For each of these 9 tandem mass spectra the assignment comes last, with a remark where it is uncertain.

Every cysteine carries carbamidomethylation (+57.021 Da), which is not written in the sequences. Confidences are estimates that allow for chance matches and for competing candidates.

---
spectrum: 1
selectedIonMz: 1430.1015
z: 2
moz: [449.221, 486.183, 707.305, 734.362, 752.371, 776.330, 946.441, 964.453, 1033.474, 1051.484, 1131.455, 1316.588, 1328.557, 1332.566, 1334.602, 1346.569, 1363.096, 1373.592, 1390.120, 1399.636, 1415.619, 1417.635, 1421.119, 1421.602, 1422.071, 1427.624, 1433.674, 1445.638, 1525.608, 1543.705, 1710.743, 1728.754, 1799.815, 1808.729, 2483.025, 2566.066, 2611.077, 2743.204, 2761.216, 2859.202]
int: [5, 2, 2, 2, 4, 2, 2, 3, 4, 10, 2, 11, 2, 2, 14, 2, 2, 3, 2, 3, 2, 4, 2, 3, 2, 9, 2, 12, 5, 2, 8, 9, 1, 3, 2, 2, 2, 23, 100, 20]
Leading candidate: R[+6.0201]GGGDEES[+79.9663]GEHTQVPADSPDSQEEQK[+4.0251] 0.65 / R[+6.0201]GGGDEESGEHT[+79.9663]QVPADSPDSQEEQK[+4.0251] 0.15 / R[+6.0201]GGGDEESGEHTQVPADS[+79.9663]PDSQEEQK[+4.0251] 0.05
The site of the modification is ambiguous.
Fragment annotation for the leading candidate:
b5 449.221
b7 707.305
y6-H2O 734.362
y6 752.371
b8-H3PO4 776.330
y8-H2O 946.441
y8 964.453
y9-H2O 1033.474
y9 1051.484
y12-H2O 1316.588
b13-H3PO4 1328.557
y12 1334.602
prec-NH3 2+ 1421.602
b14-H3PO4 1427.624
y13 1433.674
b14 1525.608
y14-H2O 1543.705
b17-H3PO4 1710.743
y16 1799.815
b17 1808.729
b24-H3PO4 2483.025
b25-H3PO4 2611.077
prec 2859.202

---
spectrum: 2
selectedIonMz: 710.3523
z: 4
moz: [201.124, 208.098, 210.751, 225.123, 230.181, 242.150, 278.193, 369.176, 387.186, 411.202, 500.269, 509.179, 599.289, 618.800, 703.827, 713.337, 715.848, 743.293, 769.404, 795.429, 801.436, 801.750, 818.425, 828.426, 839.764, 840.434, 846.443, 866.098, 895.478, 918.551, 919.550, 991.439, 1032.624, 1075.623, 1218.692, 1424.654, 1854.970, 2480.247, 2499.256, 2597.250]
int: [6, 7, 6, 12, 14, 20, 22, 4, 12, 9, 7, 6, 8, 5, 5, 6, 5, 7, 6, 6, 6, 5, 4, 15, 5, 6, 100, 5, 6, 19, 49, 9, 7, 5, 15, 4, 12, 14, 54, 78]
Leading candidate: LQPPFS[+79.9663]PHPTLLSST[+79.9663]PK[+4.0251]PPGTSEPR[+6.0201] 0.45 / LQPPFS[+79.9663]PHPTLLS[+79.9663]STPK[+4.0251]PPGTSEPR[+6.0201] 0.15 / LQPPFS[+79.9663]PHPTLLSS[+79.9663]TPK[+4.0251]PPGTSEPR[+6.0201] 0.15 / none of these 0.25
The site of the modification is ambiguous.
Fragment annotation for the leading candidate:
int(LS) 201.124
b2-NH3 225.123
int(PK[+4.0251]) 230.181
b2 242.150
y2 278.193
int(PPFS[+79.9663]) 509.179
y13 2+ 715.848
int(PPFS[+79.9663]PH) 743.293
y8-H2O 828.426
y8 846.443
y10 1075.623
y17 1854.970
y23-H3PO4 2499.256
y23 2597.250

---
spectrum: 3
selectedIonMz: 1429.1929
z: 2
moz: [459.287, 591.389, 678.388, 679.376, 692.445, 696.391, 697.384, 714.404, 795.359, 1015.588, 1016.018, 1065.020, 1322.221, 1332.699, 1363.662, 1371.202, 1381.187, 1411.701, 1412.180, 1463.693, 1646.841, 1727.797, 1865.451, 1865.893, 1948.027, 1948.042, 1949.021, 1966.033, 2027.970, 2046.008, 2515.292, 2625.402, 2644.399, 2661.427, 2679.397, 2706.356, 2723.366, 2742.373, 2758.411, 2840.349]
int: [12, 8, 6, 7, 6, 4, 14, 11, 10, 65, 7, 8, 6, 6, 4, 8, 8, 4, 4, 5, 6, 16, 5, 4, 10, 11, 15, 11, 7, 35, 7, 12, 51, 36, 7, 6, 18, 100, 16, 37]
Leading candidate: QDVVGK[+4.0251]T[+79.9663]PPSTTVGSHS[+79.9663]PPETPVLTR[+6.0201] 0.55 / none of these 0.45
Fragment annotation:
y5 591.389
y6 692.445
b7-H3PO4 714.404
b7-NH3 795.359
y9 1015.588
y20-H3PO4 2+ 1065.020
y13 1463.693
y19-H3PO4 1948.027
y19-H3PO4 isotope 1949.021
y19-H2O 2027.970
y19 2046.008

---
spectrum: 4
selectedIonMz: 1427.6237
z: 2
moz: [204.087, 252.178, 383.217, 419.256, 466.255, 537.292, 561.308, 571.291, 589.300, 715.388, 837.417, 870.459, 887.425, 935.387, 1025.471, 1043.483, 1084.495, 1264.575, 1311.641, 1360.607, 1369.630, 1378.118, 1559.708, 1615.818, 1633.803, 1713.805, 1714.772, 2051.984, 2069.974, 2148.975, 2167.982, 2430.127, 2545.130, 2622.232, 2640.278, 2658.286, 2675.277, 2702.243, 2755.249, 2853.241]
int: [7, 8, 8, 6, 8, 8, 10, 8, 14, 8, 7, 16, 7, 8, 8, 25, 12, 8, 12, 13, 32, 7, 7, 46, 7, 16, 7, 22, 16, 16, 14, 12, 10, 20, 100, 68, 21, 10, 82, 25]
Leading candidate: LPNTYPNSSS[+79.9663]PGPGGLGGSVHYAT[+79.9663]MAR[+6.0201] 0.90
Modified residues: phosphorylation on S10, phosphorylation on T24 and a heavy SILAC label on R27; Elemental formula: C110[13C]6H180N34O44P2S; Monoisotopic mass: 2853.2290 Da; Error: +1.4 ppm
Fragment annotation:
y2 252.178
y3 383.217
y4-H3PO4 466.255
y5-H3PO4 537.292
a5 561.308
b5-H2O 571.291
b5 589.300
y7-H3PO4 837.417
b8 887.425
y7 935.387
b10-H3PO4 1043.483
y22-H3PO4 2+ 1084.495
y15 1559.708
y17-H3PO4 1615.818
y17 1713.805
y22-H3PO4 2167.982

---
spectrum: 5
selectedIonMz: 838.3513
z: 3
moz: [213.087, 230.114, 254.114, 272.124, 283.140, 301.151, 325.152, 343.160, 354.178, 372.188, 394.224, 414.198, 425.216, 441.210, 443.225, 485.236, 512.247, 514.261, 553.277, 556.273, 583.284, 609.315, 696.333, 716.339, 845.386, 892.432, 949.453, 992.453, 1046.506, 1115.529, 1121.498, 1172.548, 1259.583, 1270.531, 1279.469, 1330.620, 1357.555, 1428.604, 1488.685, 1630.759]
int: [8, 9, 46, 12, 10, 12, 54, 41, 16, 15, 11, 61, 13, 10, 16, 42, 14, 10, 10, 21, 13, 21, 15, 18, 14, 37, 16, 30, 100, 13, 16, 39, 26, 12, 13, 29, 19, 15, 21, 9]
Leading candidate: K[+4.0251]DSEGY[+79.9663]SESPDLEFEYADTDK[+4.0251] 0.40 / K[+4.0251]DSEGYSES[+79.9663]PDLEFEYADTDK[+4.0251] 0.35 / K[+4.0251]DSEGYS[+79.9663]ESPDLEFEYADTDK[+4.0251] 0.05 / none of these 0.20
The site of the modification is ambiguous.
Fragment annotation for the leading candidate:
y5 553.277
y6 716.339
y7 845.386
y8 992.453
y9 1121.498
b11 1279.469

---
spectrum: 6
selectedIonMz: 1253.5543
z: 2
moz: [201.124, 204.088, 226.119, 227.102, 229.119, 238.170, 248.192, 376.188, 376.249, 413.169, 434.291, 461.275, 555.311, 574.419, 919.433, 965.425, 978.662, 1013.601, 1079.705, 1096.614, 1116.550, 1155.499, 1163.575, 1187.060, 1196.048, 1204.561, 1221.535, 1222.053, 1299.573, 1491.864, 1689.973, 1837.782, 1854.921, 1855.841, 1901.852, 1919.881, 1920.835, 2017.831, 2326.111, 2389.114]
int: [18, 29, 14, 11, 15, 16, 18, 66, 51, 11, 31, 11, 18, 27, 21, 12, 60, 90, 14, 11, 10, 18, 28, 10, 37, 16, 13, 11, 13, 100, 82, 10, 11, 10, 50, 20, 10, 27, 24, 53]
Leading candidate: LDFLPEM[+15.9949]MVDHCSLNSS[+79.9663]PVSK[+4.0251] 0.35 / LDFLPEMM[+15.9949]VDHCSLNS[+79.9663]SPVSK[+4.0251] 0.30 / LDFLPEM[+15.9949]MVDHCSLNS[+79.9663]SPVSK[+4.0251] 0.20 / LDFLPEM[+15.9949]MVDHCS[+79.9663]LNSSPVSK[+4.0251] 0.10
The site of the modification is ambiguous.
Fragment annotation for the leading candidate:
a2 201.124
b2 229.119
y2 238.170
b3 376.188
y4 434.291
prec-H3PO4 2+ 1204.561
y11 1299.573
y17-H3PO4 1919.881
y17 2017.831

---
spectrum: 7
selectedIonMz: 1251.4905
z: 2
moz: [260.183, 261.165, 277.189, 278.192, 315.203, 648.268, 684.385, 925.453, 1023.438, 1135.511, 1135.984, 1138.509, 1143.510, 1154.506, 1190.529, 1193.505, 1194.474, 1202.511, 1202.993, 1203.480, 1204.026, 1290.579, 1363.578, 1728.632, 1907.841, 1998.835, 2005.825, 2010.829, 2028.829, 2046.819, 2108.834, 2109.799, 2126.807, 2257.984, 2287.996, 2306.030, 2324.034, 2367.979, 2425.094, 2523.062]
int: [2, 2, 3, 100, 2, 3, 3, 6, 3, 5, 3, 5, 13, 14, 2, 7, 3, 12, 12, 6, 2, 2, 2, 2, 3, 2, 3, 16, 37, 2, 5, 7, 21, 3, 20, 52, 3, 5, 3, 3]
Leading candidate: S[+79.9663]PVDSLSSSSSSYDGS[+79.9663]DR[+6.0201]EDPR[+6.0201] 0.45 / none of these 0.55
Fragment annotation:
y2-H2O 260.183
y2-NH3 261.165
y2 278.192
y5 684.385
y8-H3PO4 925.453
y8 1023.438
prec-H3PO4 2+ 1202.511
y11-H3PO4 1290.579
y18-H2O 2005.825
b19 2109.799
b20-H3PO4 2126.807

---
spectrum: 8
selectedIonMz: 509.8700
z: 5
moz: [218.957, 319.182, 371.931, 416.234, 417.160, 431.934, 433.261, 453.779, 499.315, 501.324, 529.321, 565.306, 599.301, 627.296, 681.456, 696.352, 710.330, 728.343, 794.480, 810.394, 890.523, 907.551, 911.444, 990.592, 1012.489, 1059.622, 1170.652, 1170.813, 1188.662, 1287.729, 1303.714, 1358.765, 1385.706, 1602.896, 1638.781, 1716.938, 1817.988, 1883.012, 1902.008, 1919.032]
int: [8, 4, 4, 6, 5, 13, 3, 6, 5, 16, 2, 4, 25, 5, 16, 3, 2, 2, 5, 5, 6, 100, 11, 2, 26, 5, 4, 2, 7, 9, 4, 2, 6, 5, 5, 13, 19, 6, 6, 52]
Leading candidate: SR[+6.0201]S[+79.9663]PITTNHR[+6.0201]PSPDPEQR[+6.0201]PLR[+6.0201] 0.60 / S[+79.9663]R[+6.0201]SPITTNHR[+6.0201]PSPDPEQR[+6.0201]PLR[+6.0201] 0.30
The site of the modification is ambiguous.
Fragment annotation for the leading candidate:
b3-H3PO4 319.182
b4-H3PO4 416.234
b3 417.160
int(QR[+6.0201]PL) 501.324
b5-H3PO4 529.321
a5 599.301
b5 627.296
y5 681.456
b6-H2O 710.330
b6 728.343
y7-NH3 890.523
y7 907.551
y10-H2O 1188.662
y11 1303.714
y13 1602.896
b14 1638.781
y14 1716.938
y15 1817.988
y16-NH3 1902.008
y16 1919.032

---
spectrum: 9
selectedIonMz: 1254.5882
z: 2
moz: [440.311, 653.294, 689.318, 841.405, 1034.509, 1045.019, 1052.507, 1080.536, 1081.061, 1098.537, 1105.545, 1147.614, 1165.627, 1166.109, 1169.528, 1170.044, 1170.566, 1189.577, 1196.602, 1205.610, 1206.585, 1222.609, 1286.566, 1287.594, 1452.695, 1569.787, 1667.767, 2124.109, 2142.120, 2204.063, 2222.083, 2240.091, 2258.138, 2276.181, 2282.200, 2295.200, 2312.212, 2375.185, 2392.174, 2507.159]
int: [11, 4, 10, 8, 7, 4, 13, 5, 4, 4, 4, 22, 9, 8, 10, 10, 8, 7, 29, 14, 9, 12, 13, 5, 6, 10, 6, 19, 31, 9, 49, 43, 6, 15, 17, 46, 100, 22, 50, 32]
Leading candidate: VAPGPSSGSTPGQVPGSS[+79.9663]ALSS[+79.9663]PR[+6.0201]R[+6.0201] 0.20 / VAPGPSSGSTPGQVPGS[+79.9663]SALSS[+79.9663]PR[+6.0201]R[+6.0201] 0.15 / VAPGPSSGSTPGQVPGSSALS[+79.9663]S[+79.9663]PR[+6.0201]R[+6.0201] 0.10 / none of these 0.55
The site of the modification is ambiguous.
Fragment annotation for the leading candidate:
y3 440.311
b10 841.405
y9-H3PO4 1034.509
y23 2+ 1169.528
prec-H3PO4 2+ 1205.610
b14 1222.609
y11 1286.566
y15-H3PO4 1569.787
y15 1667.767
y23-H3PO4 2240.091

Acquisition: The biological material was derived from Homo sapiens. The digesting enzyme was trypsin. For these measurements the instrument was Q Exactive HF-X. Peaks come from MaxQuant's processed lists, in which most multiply charged fragments are given as 1+.